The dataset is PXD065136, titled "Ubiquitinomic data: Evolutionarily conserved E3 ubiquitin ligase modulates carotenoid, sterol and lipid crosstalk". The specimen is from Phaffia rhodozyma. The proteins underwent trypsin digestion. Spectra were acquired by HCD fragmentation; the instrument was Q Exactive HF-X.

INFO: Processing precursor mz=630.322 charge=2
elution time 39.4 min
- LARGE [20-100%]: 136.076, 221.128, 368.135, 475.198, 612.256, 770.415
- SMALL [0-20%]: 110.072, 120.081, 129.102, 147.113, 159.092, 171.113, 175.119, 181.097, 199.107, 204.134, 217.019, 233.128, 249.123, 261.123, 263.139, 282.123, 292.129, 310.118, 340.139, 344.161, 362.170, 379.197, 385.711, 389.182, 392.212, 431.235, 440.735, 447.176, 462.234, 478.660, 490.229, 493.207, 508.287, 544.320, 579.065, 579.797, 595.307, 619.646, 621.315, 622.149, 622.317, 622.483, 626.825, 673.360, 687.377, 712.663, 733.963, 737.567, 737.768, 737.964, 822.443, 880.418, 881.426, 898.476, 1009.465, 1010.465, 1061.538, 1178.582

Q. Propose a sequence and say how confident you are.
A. TPYQPEIAQGR 0.99

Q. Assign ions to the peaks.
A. 175.119 (y1+), 431.235 (y4+), 544.320 (y5+), 673.360 (y6+), 770.415 (y7+), 385.711 (y7++), 898.476 (y8+), 1061.538 (y9+), 579.797 (y10++), 199.107 (b2+), 362.170 (b3+), 490.229 (b4+), 440.735 (y8-H2O++), 181.097 (b2-H2O+), 344.161 (b3-H2O+), 171.113 (a2+), 462.234 (a4+), 621.315 (prec-H2O++), 389.182 (int PYQ), 136.076 (imm(Y))

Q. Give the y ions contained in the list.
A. y1, y4, y5, y6, y7, y8, y9 and y10.

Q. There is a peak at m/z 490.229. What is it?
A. The peak at m/z 490.229 comes from b4+, that is, the first 4 residues (TPYQ), charge 1+.

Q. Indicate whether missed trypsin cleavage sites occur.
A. The peptide contains none.

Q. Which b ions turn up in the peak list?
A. b2, b3 and b4.